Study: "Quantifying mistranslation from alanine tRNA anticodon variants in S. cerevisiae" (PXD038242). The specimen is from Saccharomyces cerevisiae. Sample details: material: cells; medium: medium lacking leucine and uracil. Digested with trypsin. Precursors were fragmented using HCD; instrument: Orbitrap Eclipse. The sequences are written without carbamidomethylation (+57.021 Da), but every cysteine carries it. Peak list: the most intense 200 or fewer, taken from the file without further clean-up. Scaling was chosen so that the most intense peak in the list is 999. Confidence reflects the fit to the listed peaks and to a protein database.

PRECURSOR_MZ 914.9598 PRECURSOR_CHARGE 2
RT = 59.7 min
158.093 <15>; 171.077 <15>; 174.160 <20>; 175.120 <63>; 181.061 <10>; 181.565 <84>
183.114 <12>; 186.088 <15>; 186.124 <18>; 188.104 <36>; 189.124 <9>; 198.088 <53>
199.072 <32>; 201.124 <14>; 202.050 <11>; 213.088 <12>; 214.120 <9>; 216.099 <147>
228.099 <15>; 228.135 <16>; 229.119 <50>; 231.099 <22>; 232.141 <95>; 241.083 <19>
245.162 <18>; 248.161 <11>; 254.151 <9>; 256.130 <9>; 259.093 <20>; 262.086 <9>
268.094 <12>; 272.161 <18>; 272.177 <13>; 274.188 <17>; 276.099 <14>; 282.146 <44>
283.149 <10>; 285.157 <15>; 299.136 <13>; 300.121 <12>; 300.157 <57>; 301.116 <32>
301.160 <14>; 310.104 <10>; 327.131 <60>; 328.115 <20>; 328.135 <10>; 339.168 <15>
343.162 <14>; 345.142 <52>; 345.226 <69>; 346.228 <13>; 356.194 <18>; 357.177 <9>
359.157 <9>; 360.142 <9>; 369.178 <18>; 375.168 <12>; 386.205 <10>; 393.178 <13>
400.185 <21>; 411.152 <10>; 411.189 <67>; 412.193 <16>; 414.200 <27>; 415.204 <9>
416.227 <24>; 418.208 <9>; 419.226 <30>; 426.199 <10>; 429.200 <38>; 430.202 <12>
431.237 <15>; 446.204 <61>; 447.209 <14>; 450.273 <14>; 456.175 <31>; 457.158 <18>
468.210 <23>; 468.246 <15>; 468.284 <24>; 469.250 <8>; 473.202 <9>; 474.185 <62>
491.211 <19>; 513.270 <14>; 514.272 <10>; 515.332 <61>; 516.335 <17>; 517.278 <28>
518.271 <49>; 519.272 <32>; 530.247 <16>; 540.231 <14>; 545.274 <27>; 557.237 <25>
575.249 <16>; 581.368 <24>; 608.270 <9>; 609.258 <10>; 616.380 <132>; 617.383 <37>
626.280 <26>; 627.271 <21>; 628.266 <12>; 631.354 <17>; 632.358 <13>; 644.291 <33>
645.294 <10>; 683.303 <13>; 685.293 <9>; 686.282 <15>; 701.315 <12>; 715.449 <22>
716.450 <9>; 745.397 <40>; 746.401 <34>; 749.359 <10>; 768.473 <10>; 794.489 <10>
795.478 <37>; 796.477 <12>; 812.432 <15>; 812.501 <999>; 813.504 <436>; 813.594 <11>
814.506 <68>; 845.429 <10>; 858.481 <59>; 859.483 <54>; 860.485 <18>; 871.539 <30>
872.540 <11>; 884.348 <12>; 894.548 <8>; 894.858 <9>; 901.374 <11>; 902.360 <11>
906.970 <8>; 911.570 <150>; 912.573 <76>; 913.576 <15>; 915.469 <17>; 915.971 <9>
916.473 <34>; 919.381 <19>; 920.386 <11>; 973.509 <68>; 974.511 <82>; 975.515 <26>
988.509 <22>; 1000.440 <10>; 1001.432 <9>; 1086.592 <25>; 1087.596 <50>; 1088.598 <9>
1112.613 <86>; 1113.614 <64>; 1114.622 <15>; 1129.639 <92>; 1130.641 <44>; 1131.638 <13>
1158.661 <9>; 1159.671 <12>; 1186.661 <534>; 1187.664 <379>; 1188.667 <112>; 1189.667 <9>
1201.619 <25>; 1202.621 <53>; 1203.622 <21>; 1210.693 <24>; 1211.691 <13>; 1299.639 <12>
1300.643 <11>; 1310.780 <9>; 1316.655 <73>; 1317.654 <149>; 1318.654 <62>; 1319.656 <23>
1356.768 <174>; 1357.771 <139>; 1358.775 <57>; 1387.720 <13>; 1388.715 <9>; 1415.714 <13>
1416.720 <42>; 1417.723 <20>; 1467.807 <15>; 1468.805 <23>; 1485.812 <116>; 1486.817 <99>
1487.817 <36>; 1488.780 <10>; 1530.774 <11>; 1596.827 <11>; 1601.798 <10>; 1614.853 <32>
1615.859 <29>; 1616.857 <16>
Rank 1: IDANVDDIDLNISGAQR - highly likely, 90%
Modifications: none; Precursor mass error: +4.8 ppm; Matched intensity: 12%; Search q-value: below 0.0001; Precursor neutral mass: 1827.905 Da; Stretches of unproven order: I1-D2, G14-Q16
Peak annotations: 974.511 -> y9 isotope; 1316.655 -> y12; 973.509 -> y9; 175.120 -> y1; 858.481 -> y8; 300.157 -> b3; 859.483 -> y8 isotope; 229.119 -> b2; 518.271 -> y5; 282.146 -> b3-H2O; 745.397 -> y7; 746.401 -> y7 isotope; 519.272 -> y5 isotope; 414.200 -> b4; 975.515 -> y9 2nd isotope; 1201.619 -> y11; 1086.592 -> y10; 860.485 -> y8 2nd isotope; 272.161 -> a3; 631.354 -> y6; 158.093 -> y1-NH3; 431.237 -> y4; 201.124 -> a2; 301.160 -> b3 isotope; 513.270 -> b5; 1415.714 -> y13; 632.358 -> y6 isotope; 386.205 -> a4; 283.149 -> b3-H2O isotope; 415.204 -> b4 isotope